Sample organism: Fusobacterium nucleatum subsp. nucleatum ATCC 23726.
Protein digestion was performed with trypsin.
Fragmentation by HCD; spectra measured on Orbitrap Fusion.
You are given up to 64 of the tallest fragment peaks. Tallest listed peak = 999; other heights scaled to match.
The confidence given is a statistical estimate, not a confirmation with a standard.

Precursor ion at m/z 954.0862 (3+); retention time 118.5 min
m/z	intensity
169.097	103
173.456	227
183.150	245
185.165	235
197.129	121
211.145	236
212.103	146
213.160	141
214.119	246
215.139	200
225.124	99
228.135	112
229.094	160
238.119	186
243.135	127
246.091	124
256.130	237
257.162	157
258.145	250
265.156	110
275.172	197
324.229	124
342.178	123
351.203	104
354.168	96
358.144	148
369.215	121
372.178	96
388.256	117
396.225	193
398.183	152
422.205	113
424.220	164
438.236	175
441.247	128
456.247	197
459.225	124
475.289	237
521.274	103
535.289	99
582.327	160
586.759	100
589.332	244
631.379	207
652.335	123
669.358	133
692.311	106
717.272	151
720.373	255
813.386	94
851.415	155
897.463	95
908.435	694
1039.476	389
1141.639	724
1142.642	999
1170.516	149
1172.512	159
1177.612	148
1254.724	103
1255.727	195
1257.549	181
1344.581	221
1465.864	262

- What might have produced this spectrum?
  VNPGTLSPMEMNNMSSMMGMMNSIQK
Certainty: very high, 99%
Alternative assignments: none

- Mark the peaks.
  b(2) at 214.119; internal-PGT-H2O at 238.119; internal-PGT at 256.130; y(2)-H2O at 257.162; y(2)-NH3 at 258.145; y(2) at 275.172; internal-PME at 358.144; internal-PGTL at 369.215; y(3) at 388.256; internal-PGTLS at 456.247; y(4) at 475.289; b(6) at 582.327; y(5) at 589.332; b(7)-NH3 at 652.335; b(7) at 669.358; internal-PMEMNN at 717.272; y(6) at 720.373; y(7) at 851.415; y(8) at 908.435; y(9) at 1039.476; y(10) at 1170.516; y(11) at 1257.549; y(12) at 1344.581
Further peaks fit a co-eluting peptide: VIGGNPIIPNWIGTNLVK (2+, m/z 953.05): b(2) at 213.160; b(5) at 441.247; y(6) at 631.379; y(10) at 1141.639; y(11) at 1254.724